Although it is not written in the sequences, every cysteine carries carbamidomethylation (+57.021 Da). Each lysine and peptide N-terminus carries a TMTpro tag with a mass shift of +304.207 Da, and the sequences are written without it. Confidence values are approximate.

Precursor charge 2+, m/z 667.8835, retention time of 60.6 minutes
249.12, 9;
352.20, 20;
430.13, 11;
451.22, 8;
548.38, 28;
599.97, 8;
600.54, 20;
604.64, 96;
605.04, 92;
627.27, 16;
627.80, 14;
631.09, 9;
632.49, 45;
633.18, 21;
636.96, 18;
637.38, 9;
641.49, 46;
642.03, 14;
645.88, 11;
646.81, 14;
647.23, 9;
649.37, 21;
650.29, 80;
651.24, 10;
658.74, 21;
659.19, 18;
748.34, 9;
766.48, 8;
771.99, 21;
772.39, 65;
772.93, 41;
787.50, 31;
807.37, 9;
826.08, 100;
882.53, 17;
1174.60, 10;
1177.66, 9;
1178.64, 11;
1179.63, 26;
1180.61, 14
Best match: QDTPLSTLR (90%)
PTMs: only the fixed ones; Formula: C51[13C]7H100N14[15N]2O19; Calculated monoisotopic mass: 1333.7526 Da; Error: -0.1 ppm; Explained intensity: 14%; Neutral mass: 1333.752 Da
Fragment ions:
249.12, 9 none;
352.20, 20 none;
430.13, 11 none;
451.22, 8 none;
548.38, 28 b2;
599.97, 8 none;
600.54, 20 none;
604.64, 96 none;
605.04, 92 none;
627.27, 16 none;
627.80, 14 none;
631.09, 9 none;
632.49, 45 b3-NH3;
633.18, 21 none;
636.96, 18 none;
637.38, 9 none;
641.49, 46 none;
642.03, 14 none;
645.88, 11 none;
646.81, 14 none;
647.23, 9 none;
649.37, 21 b3;
650.29, 80 none;
651.24, 10 none;
658.74, 21 precursor-H2O++;
659.19, 18 none;
748.34, 9 none;
766.48, 8 none;
771.99, 21 none;
772.39, 65 none;
772.93, 41 none;
787.50, 31 y7;
807.37, 9 none;
826.08, 100 none;
882.53, 17 none;
1174.60, 10 none;
1177.66, 9 none;
1178.64, 11 none;
1179.63, 26 none;
1180.61, 14 none

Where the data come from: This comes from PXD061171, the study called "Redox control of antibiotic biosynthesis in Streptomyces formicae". The sample was sourced from Streptomyces formicae. The peptides come from proteins digested with trypsin. Acquired on Orbitrap Eclipse with CID. Fragments were measured at unit resolution, so match them within 0.5 m/z.